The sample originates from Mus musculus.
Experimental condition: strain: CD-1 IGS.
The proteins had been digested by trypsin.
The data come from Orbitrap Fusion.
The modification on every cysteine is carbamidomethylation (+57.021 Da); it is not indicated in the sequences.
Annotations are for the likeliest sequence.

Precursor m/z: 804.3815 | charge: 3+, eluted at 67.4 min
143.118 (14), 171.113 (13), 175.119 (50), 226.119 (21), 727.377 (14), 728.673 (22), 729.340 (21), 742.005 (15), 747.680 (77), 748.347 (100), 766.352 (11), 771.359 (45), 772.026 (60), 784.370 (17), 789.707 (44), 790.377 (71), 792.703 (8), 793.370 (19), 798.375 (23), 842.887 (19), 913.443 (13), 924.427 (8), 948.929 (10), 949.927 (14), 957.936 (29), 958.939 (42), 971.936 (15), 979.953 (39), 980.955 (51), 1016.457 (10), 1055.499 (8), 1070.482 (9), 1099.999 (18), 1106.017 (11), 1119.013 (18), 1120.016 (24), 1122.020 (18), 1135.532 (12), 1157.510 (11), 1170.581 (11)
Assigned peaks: no ion series assigned
Ranked matches: unidentified